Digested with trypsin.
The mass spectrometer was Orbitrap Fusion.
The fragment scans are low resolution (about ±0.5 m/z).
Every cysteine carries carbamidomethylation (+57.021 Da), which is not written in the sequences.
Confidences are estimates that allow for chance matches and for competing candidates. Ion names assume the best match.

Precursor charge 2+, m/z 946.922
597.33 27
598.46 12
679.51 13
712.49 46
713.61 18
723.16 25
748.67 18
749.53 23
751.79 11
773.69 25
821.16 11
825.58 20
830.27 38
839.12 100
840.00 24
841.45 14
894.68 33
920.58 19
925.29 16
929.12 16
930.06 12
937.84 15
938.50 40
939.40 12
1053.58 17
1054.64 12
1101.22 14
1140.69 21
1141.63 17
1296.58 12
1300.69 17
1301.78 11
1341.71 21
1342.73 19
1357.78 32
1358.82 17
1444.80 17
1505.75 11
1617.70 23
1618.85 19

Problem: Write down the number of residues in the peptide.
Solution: Length: 17 residues.

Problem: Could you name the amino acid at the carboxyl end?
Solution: K, that is, lysine.

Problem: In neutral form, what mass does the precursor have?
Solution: 1891.829 Da, calculated as (m/z − 1.00728) × 2.

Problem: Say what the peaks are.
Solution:
| m/z | ion |
|---|---|
| 597.33 | y5 |
| 712.49 | y6 +D |
| 825.58 | y7 +I |
| 1053.58 | y9 +DL |
| 1140.69 | y10 +S |
| 1300.69 | y11 +C |
| 1357.78 | y12 +G |
| 679.51 | y12 2+ |
| 1444.80 | y13 +S |
| 723.16 | y13 2+ |
| 773.69 | y14 2+ +T |
| 839.12 | y15 2+ +M |
| 1296.58 | b12 |
| 1617.70 | b15 +HAI |
| 920.58 | y8-H2O |
| 830.27 | y15-H2O 2+ |
| 937.84 | parent-H2O 2+ |
| 598.46 | y5 13C |
| 713.61 | y6 13C |
| 1054.64 | y9 13C |
| 1141.63 | y10 13C |
| 1301.78 | y11 13C |
| 1358.82 | y12 13C |
| 1618.85 | b15 13C |

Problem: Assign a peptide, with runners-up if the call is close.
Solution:
#1 TDMTSGCSDLIDHAIEK - 99%

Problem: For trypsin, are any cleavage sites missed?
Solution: None were missed.

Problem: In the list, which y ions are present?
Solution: y5, y6, y7, y9, y10, y11, y12, y13, y14 and y15.

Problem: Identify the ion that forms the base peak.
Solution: The m/z 839.12 peak is y15 2+, meaning the last 15 residues (MTSGCSDLIDHAIEK), charge 2+.